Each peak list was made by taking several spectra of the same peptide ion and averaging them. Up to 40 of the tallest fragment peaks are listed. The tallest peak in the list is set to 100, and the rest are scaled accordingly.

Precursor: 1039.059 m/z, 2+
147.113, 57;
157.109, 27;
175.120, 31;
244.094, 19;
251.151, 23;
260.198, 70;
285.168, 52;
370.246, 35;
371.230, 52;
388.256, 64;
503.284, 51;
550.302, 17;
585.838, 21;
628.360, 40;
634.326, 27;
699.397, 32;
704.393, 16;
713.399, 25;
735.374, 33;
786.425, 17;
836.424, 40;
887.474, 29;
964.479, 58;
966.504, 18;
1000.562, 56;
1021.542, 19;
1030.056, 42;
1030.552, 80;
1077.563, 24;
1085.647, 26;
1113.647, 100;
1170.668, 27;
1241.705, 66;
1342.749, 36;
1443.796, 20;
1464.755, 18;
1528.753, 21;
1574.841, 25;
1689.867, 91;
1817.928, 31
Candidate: RQPFVASTLLGATTMDQLK, almost certain, 99%
Mods: none
Bonds covered: 15 of 18
Taxon: Escherichia coli
Ion assignments:
- y1, 147.113
- int(DQ), 244.094
- y2, 260.198
- b2, 285.168
- y3-H2O, 370.246
- y3-NH3, 371.230
- y3, 388.256
- y4, 503.284
- b11 2+, 585.838
- b5, 628.360
- y5, 634.326
- b6, 699.397
- b14-H2O 2+, 713.399
- y6, 735.374
- b7, 786.425
- y7, 836.424
- b8, 887.474
- y9, 964.479
- b9, 1000.562
- precursor-H2O 2+, 1030.056
- precursor-NH3 2+, 1030.552
- y10, 1077.563
- a10, 1085.647
- b10, 1113.647
- b11, 1170.668
- b12, 1241.705
- b13, 1342.749
- b14, 1443.796
- b15, 1574.841
- b16, 1689.867
- b17, 1817.928

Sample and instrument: This sample is of Escherichia coli origin. For these spectra the fragmentation method was HCD.